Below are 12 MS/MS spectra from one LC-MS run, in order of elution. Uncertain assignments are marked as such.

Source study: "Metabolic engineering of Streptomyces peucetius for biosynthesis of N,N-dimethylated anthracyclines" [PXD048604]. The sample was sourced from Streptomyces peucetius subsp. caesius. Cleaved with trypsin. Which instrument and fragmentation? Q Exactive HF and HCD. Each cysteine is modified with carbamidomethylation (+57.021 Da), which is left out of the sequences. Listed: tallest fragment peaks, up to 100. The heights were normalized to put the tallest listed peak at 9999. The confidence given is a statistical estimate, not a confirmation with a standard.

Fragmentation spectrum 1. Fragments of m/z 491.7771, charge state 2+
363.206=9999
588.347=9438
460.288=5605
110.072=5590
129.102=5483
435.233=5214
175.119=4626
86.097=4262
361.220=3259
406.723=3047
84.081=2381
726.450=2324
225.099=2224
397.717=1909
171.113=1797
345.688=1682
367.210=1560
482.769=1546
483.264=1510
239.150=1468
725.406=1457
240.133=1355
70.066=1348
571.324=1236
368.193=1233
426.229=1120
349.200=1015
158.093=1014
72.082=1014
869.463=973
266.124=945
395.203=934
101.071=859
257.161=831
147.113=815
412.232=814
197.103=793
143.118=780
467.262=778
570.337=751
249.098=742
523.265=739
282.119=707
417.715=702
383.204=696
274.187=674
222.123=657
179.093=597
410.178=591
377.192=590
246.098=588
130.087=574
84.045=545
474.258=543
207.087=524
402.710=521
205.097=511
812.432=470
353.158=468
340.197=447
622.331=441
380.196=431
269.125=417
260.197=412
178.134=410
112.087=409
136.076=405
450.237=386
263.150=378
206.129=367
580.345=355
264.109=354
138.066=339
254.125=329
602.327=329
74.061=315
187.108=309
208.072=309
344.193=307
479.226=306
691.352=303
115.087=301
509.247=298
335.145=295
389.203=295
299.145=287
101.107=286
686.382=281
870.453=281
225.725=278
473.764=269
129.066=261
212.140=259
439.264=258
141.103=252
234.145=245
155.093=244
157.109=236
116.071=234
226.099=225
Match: LGSHQVSVR
Confidence: 99%
Mods: none | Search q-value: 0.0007 | Source protein: Large ribosomal subunit protein bL9 (rplI, A0ABY6IBA9)
Peaks accounted for: 363.206 [y6^2+], 588.347 [y5], 460.288 [y4], 110.072 [immonium H], 435.233 [y8^2+], 175.119 [y1], 86.097 [immonium L/I], 361.220 [y3], 406.723 [y7^2+], 225.099 [int. SH], 397.717 [y7-H2O^2+], 171.113 [b2], 367.210 [a4], 482.769 [precursor-H2O^2+], 483.264 [precursor-NH3^2+], 725.406 [y6], 240.133 [b3-H2O], 571.324 [y5-NH3], 426.229 [y8-H2O^2+], 158.093 [y1-NH3], 72.082 [immonium V], 869.463 [y8], 266.124 [int. HQ], 395.203 [b4], 101.071 [immonium Q], 257.161 [y2-NH3], 197.103 [int. SH-CO], 143.118 [a2], 570.337 [y5-H2O], 523.265 [b5], 282.119 [int. GSH], 274.187 [y2], 410.178 [int. GSHQ], 377.192 [b4-H2O], 84.045 [immonium Q-NH3], 207.087 [int. SH-H2O], 812.432 [y7], 353.158 [int. SHQ], 622.331 [b6], 112.087 [immonium R-NH3], 264.109 [int. GSH-H2O], 187.108 [int. VS], 344.193 [y3-NH3], 691.352 [b7-H2O], 335.145 [int. SHQ-H2O], 157.109 [y1-H2O], 226.099 [int. SH 13C]

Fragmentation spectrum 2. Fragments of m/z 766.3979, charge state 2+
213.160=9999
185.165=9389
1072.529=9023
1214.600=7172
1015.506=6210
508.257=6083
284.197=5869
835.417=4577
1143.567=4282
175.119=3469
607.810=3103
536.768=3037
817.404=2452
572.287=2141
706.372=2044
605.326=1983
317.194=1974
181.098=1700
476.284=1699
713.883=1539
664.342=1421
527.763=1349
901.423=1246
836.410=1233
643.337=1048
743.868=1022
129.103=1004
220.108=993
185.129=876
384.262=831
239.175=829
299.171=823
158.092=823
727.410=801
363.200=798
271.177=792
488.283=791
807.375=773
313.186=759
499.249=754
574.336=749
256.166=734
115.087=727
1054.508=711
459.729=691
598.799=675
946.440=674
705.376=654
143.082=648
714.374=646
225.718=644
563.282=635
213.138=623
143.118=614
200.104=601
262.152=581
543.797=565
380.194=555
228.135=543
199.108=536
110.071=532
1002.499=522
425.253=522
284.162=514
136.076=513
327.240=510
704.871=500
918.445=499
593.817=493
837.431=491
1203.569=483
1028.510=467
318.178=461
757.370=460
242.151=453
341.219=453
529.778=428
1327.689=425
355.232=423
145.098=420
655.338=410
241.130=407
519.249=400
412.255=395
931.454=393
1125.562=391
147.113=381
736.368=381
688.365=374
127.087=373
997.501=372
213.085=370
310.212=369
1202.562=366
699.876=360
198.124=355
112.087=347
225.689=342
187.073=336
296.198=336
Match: not identified

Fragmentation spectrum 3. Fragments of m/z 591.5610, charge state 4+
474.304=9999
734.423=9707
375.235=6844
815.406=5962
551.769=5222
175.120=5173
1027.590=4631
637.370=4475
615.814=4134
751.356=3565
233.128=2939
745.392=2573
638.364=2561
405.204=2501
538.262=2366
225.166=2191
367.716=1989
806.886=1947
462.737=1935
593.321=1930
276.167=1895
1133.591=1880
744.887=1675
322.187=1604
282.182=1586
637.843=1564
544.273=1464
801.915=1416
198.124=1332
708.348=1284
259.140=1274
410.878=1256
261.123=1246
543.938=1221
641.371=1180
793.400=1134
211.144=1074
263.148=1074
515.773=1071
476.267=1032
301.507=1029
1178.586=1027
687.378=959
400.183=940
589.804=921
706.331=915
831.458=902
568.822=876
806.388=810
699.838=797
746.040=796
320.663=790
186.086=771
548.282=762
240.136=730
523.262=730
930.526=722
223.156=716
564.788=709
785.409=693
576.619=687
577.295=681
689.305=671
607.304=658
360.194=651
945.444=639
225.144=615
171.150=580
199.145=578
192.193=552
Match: KGYIEDRRPN[Deamidated]ANVDPYVVTR
Confidence: 80%
Peaks accounted for: 474.304 [y4], 734.423 [y6], 375.235 [y3], 815.406 [b14^2+], 175.120 [y1], 637.370 [y5], 615.814 [b10^2+], 233.128 [int. PY-CO], 367.716 [y6^2+], 806.886 [b14-NH3^2+], 276.167 [y2], 1133.591 [y10], 544.273 [b14^3+ 13C], 708.348 [b12^2+], 259.140 [y2-NH3], 410.878 [b10^3+], 261.123 [int. PY], 543.938 [b14^3+], 400.183 [int. N[Deamidated]ANV], 706.331 [b6], 806.388 [b14-H2O^2+], 699.838 [b12-NH3^2+], 186.086 [int. AN], 523.262 [y9-NH3^2+], 689.305 [b6-NH3], 607.304 [b10-NH3^2+], 360.194 [int. PYV], 945.444 [b16^2+], 171.150 [int. VV-CO], 199.145 [int. VV]

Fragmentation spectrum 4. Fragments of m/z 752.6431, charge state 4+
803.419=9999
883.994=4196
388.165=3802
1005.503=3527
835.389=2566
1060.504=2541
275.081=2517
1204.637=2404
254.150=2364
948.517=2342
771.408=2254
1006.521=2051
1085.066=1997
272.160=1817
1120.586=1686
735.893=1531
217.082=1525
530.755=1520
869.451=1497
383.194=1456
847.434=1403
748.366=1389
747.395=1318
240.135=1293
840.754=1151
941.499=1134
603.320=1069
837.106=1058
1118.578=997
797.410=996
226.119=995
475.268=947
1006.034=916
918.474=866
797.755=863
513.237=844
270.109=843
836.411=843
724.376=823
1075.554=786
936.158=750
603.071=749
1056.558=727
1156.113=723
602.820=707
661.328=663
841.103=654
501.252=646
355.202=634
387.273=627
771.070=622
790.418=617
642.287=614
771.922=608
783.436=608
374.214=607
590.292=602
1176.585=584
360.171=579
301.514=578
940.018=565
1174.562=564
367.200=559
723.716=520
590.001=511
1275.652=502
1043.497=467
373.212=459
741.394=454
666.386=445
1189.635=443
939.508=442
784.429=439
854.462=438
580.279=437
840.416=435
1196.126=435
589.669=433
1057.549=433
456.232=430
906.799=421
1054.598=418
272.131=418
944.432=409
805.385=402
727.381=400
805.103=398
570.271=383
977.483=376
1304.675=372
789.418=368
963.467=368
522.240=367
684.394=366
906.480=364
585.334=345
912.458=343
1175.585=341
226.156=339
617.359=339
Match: LASEPTPAAGTDEPKAPQLTERETEVLR isolated at M+1
Confidence: 99%
Mods: none | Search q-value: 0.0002
Peaks accounted for: 803.419 [y22^3+], 883.994 [y15^2+], 1204.637 [y22^2+], 254.150 [b3-H2O], 948.517 [y16^2+], 771.408 [y13^2+], 1085.066 [y19^2+], 272.160 [b3], 1120.586 [y20^2+], 735.893 [y12^2+], 217.082 [int. SE], 869.451 [y24^3+], 383.194 [b4-H2O], 747.395 [y20^3+], 240.135 [int. PAA], 837.106 [y23^3+], 797.410 [b23^3+], 226.119 [int. PQ], 1006.034 [y17^2+], 513.237 [int. PAAGTD], 1056.558 [y18^2+], 1156.113 [y21^2+], 355.202 [int. EPK], 387.273 [y3], 771.070 [y21^3+], 940.018 [y16-NH3^2+], 367.200 [int. PTPA], 723.716 [y19^3+], 590.001 [y15^3+ 13C], 939.508 [y16-H2O^2+], 1196.126 [y22-NH3^2+], 589.669 [y15^3+], 727.381 [y12-NH3^2+], 912.458 [y25^3+], 226.156 [int. PK], 617.359 [y5]

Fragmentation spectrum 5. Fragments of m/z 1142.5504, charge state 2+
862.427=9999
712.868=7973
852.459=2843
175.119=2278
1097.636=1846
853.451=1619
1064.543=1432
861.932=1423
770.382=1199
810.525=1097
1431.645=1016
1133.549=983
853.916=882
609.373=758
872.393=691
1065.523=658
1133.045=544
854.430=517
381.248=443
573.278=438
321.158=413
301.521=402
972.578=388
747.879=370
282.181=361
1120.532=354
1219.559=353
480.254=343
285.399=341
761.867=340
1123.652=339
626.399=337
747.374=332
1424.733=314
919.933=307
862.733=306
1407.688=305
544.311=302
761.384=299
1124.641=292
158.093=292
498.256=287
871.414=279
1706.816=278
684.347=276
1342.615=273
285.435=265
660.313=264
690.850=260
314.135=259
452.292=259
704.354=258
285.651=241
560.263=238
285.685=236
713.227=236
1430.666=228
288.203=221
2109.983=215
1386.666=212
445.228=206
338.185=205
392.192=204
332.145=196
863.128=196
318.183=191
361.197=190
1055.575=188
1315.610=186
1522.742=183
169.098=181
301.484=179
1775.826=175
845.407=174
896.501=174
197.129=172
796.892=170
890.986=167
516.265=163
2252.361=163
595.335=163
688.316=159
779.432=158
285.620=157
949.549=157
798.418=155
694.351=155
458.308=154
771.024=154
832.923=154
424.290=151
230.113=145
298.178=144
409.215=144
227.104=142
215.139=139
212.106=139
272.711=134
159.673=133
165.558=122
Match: ITTEDPSN[Deamidated]GFRPDTGTIAAYR isolated at M+1
Confidence: 90%
Mods: deamidation on N8
Peaks accounted for: 862.427 [y16^2+], 712.868 [y13^2+], 852.459 [y8], 175.119 [y1], 1064.543 [y10], 770.382 [y14^2+], 1431.645 [b13], 1133.549 [precursor-NH3^2+], 853.916 [y16-NH3^2+], 1133.045 [precursor-H2O^2+], 321.158 [y2-NH3], 1219.559 [b11], 480.254 [y4], 761.867 [y14-NH3^2+], 1424.733 [y13], 919.933 [y17^2+], 1407.688 [y13-NH3], 761.384 [y14-H2O^2+], 158.093 [y1-NH3], 1706.816 [y16-NH3], 684.347 [y12^2+], 660.313 [int. PSN[Deamidated]GFR], 314.135 [int. PDT], 704.354 [y13-NH3^2+], 560.263 [b5], 445.228 [b4], 338.185 [y2], 392.192 [y3-NH3], 332.145 [int. TTE], 361.197 [int. GFR], 1522.742 [y14-NH3], 197.129 [b2-H2O], 298.178 [b3-H2O], 409.215 [y3], 215.139 [b2]

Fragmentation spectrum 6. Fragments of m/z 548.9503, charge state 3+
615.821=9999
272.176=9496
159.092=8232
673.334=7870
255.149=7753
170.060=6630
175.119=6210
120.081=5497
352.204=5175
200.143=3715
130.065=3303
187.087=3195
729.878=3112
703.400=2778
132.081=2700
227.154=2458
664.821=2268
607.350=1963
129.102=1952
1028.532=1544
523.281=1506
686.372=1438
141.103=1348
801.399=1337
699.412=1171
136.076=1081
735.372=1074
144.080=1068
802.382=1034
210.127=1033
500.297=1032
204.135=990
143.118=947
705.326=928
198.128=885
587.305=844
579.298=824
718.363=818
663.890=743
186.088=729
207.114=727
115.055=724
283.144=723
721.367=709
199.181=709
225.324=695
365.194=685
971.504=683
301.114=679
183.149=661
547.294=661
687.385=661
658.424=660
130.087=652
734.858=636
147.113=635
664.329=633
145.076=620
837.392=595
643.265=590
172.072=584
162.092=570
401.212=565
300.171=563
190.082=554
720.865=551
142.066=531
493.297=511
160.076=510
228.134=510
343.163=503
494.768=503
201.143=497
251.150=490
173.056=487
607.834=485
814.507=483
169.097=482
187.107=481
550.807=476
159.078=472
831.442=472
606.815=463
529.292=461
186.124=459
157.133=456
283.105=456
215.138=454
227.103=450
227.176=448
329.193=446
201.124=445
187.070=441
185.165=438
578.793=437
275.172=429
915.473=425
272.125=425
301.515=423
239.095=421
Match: WIN[Deamidated]GQGGLDWSVRR
Confidence: 90%
Mods: deamidation on N3
Peaks accounted for: 615.821 [y11^2+], 272.176 [a2], 159.092 [immonium W], 673.334 [y12^2+], 175.119 [y1], 352.204 [y5^2+], 729.878 [y13^2+], 703.400 [y5], 664.821 [y12-NH3^2+], 1028.532 [y9-NH3], 523.281 [y9^2+], 686.372 [y5-NH3], 801.399 [y6-NH3], 500.297 [y4-NH3], 587.305 [y10^2+], 186.088 [int. GQ], 721.367 [y13-NH3^2+], 971.504 [y8-NH3], 301.114 [int. N[Deamidated]GQ], 664.329 [y12-H2O^2+], 300.171 [b2], 720.865 [y13-H2O^2+], 228.134 [int. GGL], 343.163 [int. GGLD], 494.768 [y8^2+], 173.056 [int. N[Deamidated]G], 169.097 [int. SV-H2O], 187.107 [int. SV], 606.815 [y11-H2O^2+], 529.292 [int. WSVR], 578.793 [y10-NH3^2+]

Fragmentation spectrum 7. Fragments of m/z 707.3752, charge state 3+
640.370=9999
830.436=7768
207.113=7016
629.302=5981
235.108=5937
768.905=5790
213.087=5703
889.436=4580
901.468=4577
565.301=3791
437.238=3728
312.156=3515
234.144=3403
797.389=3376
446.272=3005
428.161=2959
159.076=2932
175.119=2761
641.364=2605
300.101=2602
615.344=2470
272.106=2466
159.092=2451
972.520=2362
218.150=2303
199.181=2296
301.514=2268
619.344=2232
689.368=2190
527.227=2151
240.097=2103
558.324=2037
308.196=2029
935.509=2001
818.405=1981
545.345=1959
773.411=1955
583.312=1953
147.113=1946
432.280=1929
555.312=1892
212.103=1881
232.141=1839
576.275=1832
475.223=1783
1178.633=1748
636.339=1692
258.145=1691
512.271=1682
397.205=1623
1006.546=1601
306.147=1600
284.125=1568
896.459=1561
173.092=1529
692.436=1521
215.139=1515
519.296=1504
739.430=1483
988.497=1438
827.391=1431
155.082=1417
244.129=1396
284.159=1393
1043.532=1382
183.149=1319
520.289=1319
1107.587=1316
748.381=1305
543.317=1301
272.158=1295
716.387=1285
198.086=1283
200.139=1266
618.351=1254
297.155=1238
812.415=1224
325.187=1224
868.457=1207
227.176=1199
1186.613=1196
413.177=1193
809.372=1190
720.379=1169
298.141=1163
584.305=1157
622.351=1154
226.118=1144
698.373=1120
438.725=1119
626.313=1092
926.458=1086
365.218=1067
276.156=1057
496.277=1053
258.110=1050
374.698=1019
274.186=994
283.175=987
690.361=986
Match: SALPDVPPIEQAAGGTGPNLSK isolated at M+1
Confidence: 99%
Mods: none | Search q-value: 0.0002
Peaks accounted for: 830.436 [y9], 768.905 [y16^2+], 901.468 [y10], 565.301 [b6-H2O], 437.238 [int. PPIE], 312.156 [int. PDV], 234.144 [y2], 159.076 [b2], 615.344 [y6], 972.520 [y11], 619.344 [int. PDVPPI], 558.324 [y5], 308.196 [int. PPI], 773.411 [y8], 583.312 [b6], 147.113 [y1], 555.312 [a6], 397.205 [int. ALPD], 272.158 [b3], 716.387 [y7], 812.415 [y9-H2O], 325.187 [int. PNL], 720.379 [y15^2+], 698.373 [y7-H2O]

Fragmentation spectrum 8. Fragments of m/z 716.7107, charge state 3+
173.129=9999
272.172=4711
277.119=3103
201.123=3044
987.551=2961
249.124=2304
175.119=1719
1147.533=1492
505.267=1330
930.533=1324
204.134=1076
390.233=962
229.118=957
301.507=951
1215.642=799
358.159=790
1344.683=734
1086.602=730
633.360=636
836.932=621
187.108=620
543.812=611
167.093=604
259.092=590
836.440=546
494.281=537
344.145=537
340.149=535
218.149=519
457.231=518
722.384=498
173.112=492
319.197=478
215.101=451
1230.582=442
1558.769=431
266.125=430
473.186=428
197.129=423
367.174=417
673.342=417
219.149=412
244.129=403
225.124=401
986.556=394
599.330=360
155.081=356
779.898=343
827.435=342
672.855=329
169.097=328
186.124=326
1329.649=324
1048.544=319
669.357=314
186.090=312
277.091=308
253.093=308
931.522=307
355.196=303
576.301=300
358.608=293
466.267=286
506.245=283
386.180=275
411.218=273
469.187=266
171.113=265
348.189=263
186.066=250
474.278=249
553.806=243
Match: TVFELDVEEVGPSLKN[Deamidated]ATAK
Confidence: 99%
Mods: deamidation on N16 | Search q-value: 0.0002 | Source protein: Single-stranded DNA-binding protein (OGH68_18500, A0ABY6I8T7)
Peaks accounted for: 173.129 [a2], 277.119 [int. FE], 201.123 [b2], 987.551 [y10], 249.124 [int. FE-CO], 505.267 [y5], 930.533 [y9], 390.233 [y4], 229.118 [int. LD], 1215.642 [y12], 358.159 [int. ELD], 1344.683 [y13], 1086.602 [y11], 633.360 [y6], 187.108 [y4-NH3^2+], 543.812 [y11^2+], 259.092 [int. EE], 836.440 [y16^2+], 494.281 [y10^2+], 344.145 [int. DVE], 340.149 [int. ELD-H2O], 218.149 [y2], 457.231 [int. ELDV], 722.384 [y14^2+], 319.197 [y3], 215.101 [int. DV], 1558.769 [y15], 473.186 [int. DVEE], 244.129 [y5-H2O^2+], 599.330 [y12-H2O^2+], 155.081 [int. GP], 779.898 [y15^2+], 827.435 [y16-H2O^2+], 672.855 [y13^2+], 355.196 [int. GPSL], 348.189 [b3]

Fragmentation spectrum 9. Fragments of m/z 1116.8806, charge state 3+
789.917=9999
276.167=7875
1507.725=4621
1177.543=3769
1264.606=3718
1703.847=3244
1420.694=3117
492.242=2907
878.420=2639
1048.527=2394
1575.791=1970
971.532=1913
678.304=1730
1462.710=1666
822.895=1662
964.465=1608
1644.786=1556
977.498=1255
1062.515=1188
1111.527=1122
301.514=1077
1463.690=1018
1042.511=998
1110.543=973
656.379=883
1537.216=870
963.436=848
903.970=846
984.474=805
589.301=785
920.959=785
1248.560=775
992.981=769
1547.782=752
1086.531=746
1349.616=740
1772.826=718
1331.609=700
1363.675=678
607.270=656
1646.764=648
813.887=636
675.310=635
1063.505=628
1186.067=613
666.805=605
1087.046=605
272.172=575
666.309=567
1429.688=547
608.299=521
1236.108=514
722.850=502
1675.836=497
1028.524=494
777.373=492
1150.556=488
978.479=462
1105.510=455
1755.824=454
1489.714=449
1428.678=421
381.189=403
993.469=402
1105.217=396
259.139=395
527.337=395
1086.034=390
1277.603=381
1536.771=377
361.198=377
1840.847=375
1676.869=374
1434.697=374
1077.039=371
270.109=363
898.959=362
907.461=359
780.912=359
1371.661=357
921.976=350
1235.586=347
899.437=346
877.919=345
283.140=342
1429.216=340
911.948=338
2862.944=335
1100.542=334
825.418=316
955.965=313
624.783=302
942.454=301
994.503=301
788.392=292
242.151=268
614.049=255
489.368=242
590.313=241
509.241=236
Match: GFRVEMNEVDATLLQHSGVSEAVTVADTDTR isolated at M+1
Confidence: 99%
Mods: none | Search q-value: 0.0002
Peaks accounted for: 276.167 [y2], 1507.725 [y15], 1177.543 [b10], 1264.606 [y12], 1703.847 [b15], 1420.694 [y14], 492.242 [y4], 878.420 [y8], 1048.527 [y10], 1575.791 [b14], 678.304 [y6], 1462.710 [b13], 822.895 [y16^2+], 964.465 [b17^2+], 1644.786 [y16], 977.498 [y9], 1062.515 [b9], 1042.511 [b19^2+], 1110.543 [precursor-H2O^3+], 963.436 [b8], 984.474 [b18-NH3^2+], 589.301 [b5], 920.959 [b16^2+], 1248.560 [b11], 992.981 [b18^2+], 1547.782 [a14], 1086.531 [b20^2+ 13C], 1349.616 [b12], 1772.826 [y17], 1331.609 [b12-H2O], 1363.675 [y13], 607.270 [y5], 813.887 [y16-H2O^2+], 675.310 [b12^2+], 1186.067 [b22^2+], 666.805 [b12-NH3^2+], 666.309 [b12-H2O^2+], 722.850 [b13-H2O^2+], 777.373 [y7], 1150.556 [b21^2+], 1755.824 [y17-NH3], 1489.714 [y15-H2O], 1428.678 [b27^2+], 381.189 [int. HSGV], 259.139 [y2-NH3], 1086.034 [b20^2+], 1277.603 [b24-NH3^2+], 361.198 [b3], 1434.697 [a13], 1077.039 [b20-H2O^2+], 1371.661 [y26-NH3^2+], 1235.586 [b23^2+], 877.919 [y17-H2O^2+], 911.948 [b16-H2O^2+], 955.965 [b17-NH3^2+], 624.783 [b11^2+], 788.392 [b14^2+], 242.151 [int. LQ]

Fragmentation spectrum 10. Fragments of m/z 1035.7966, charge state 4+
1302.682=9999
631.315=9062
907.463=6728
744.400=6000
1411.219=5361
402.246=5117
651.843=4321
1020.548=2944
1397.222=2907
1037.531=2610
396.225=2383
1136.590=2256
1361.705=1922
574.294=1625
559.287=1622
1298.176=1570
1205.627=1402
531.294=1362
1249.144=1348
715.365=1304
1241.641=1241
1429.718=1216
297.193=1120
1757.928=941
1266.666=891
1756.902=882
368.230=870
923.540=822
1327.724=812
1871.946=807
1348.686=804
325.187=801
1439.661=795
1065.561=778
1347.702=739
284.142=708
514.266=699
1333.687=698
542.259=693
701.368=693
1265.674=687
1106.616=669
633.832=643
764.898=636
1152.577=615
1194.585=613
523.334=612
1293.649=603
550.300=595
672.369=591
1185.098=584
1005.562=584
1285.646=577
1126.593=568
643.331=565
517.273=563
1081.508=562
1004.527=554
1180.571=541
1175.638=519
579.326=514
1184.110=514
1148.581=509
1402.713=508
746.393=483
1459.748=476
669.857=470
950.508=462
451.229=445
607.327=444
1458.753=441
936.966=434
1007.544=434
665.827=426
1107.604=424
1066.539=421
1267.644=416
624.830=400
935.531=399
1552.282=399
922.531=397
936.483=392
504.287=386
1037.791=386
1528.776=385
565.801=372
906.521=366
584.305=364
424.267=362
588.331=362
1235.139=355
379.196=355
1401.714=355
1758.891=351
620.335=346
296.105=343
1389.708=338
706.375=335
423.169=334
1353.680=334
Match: VPIGRPISNATCYVLDDM[Oxidation]LRPQPAGVPGQLYIGGDGVAR isolated at M+1
Confidence: 85%
Mods: oxidation on M18 | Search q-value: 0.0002
Peaks accounted for: 1302.682 [y13], 631.315 [y7], 907.463 [y9], 744.400 [y8], 402.246 [y4], 651.843 [y13^2+], 1020.548 [y10], 396.225 [int. PGQL], 574.294 [y6], 559.287 [int. PGQLY], 1205.627 [y12], 715.365 [b13^2+], 1429.718 [b13], 1266.666 [b12], 1756.902 [b16], 1871.946 [b17], 325.187 [int. PAGV], 701.368 [y14^2+], 1106.616 [b11], 633.832 [b12^2+], 764.898 [b14^2+], 523.334 [b5], 550.300 [int. PQPAGV], 672.369 [int. PGQLYI], 1285.646 [y13-NH3], 643.331 [y13-NH3^2+], 517.273 [y5], 1004.527 [y20^2+], 1184.110 [b21-H2O^2+], 1459.748 [y15 13C], 451.229 [int. PQPAG], 1458.753 [y15], 1066.539 [b19^2+], 624.830 [b12-H2O^2+], 1528.776 [b14], 565.801 [y11-H2O^2+], 584.305 [int. PISNAT], 424.267 [int. PIGR], 423.169 [int. CYV]

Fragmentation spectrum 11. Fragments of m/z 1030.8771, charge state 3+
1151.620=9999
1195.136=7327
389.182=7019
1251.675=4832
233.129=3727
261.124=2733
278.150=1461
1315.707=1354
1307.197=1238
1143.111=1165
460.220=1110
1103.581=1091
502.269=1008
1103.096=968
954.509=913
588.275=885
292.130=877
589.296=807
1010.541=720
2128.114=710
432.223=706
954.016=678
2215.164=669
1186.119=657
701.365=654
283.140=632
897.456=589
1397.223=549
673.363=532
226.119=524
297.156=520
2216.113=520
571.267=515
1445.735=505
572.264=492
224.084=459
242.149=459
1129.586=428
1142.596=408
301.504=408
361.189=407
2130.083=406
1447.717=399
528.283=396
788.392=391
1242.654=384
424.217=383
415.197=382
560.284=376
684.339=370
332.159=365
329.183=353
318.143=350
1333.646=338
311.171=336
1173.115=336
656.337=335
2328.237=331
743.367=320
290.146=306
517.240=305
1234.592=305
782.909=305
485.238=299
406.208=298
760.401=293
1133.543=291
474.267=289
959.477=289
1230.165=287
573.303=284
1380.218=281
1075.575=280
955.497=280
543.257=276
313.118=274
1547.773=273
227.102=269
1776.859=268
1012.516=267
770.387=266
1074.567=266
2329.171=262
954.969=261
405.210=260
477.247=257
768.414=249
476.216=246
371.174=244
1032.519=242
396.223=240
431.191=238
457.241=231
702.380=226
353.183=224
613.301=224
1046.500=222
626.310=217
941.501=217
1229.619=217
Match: AGAPYQLSPGQLLTQTLVTSGTMTNRIDR isolated at M+1
Confidence: 99%
Mods: none | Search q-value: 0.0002 | Source protein: MarR family transcriptional regulator (OGH68_14505, A0ABY6I9B6)
Peaks accounted for: 1151.620 [y21^2+], 1195.136 [y22^2+], 389.182 [int. PYQ], 1251.675 [y23^2+], 233.129 [int. PY-CO], 261.124 [int. PY], 1315.707 [y24^2+], 1307.197 [y24-NH3^2+], 1143.111 [y21-NH3^2+], 460.220 [b5], 502.269 [int. PYQL], 1103.096 [y20^2+], 954.509 [y17^2+ 13C], 588.275 [b6], 292.130 [int. YQ], 589.296 [int. PYQLS], 1010.541 [y18^2+], 432.223 [a5], 954.016 [y17^2+], 1186.119 [y22-H2O^2+], 701.365 [b7], 283.140 [int. PGQ], 897.456 [y16^2+], 1397.223 [y25^2+], 673.363 [y5], 226.119 [int. GAP], 297.156 [b4], 1445.735 [y26^2+], 242.149 [int. QL], 1142.596 [y21-H2O^2+], 788.392 [b8], 1242.654 [y23-H2O^2+], 560.284 [a6], 684.339 [b7-NH3], 332.159 [int. APY], 329.183 [int. QLS], 1333.646 [y12-NH3], 311.171 [int. QLS-H2O], 656.337 [y5-NH3], 290.146 [y2], 1234.592 [y11-NH3], 782.909 [y14^2+], 760.401 [a8], 1133.543 [y10-NH3], 1547.773 [y14-NH3], 1776.859 [y16-NH3], 770.387 [b8-H2O], 1074.567 [y19^2+], 396.223 [int. PGQL], 1046.500 [y9-NH3], 626.310 [y11^2+]

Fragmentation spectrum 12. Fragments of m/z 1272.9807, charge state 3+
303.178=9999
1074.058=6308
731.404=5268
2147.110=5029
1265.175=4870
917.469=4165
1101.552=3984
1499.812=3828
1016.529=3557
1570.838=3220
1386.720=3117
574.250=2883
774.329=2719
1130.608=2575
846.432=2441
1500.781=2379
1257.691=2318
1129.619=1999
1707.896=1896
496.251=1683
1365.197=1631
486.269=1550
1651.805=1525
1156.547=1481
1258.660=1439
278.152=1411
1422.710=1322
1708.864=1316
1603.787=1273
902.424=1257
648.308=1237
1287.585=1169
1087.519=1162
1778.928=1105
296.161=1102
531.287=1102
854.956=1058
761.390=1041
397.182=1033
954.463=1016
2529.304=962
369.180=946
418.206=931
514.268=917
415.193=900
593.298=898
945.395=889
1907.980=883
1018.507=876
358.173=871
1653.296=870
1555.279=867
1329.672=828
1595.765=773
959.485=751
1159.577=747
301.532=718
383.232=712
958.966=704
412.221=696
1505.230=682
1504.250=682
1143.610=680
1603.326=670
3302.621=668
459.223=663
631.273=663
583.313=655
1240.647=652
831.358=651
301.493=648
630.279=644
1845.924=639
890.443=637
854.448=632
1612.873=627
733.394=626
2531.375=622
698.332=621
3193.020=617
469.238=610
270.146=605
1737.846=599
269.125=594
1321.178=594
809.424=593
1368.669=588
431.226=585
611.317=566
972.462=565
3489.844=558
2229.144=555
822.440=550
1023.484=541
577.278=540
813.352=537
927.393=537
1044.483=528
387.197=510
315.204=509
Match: SGVVGGGPPTYDAEPTALPAAEAHALEQLVADTVLDGAR isolated at M+1
Confidence: 99%
Mods: none | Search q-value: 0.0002
Peaks accounted for: 303.178 [y3], 1074.058 [y21^2+], 731.404 [y7], 2147.110 [y21], 1265.175 [y25^2+], 917.469 [y9], 1499.812 [y14], 1016.529 [y10], 1570.838 [y15], 1386.720 [y13], 574.250 [int. PPTYD], 1130.608 [y22^2+], 846.432 [y8], 1257.691 [y12], 1129.619 [y11], 1707.896 [y16], 496.251 [b7-H2O], 1365.197 [y27^2+], 486.269 [a7], 1651.805 [y32^2+], 278.152 [int. PPT-H2O], 1422.710 [y28^2+], 1708.864 [y34^2+], 1287.585 [b14], 1087.519 [b12], 1778.928 [y17], 296.161 [int. PPT], 531.287 [y5], 854.956 [y16^2+ 13C], 954.463 [b11-H2O], 2529.304 [y25], 418.206 [y4], 514.268 [b7], 593.298 [b8-H2O], 1907.980 [y18], 1329.672 [y26^2+], 1504.250 [y29^2+], 1603.326 [y31^2+], 3302.621 [y32], 459.223 [int. PPTY], 1240.647 [y12-NH3], 854.448 [y16^2+], 270.146 [int. PTA], 269.125 [int. GGGP], 1321.178 [y26-NH3^2+], 809.424 [b10], 611.317 [b8], 972.462 [b11]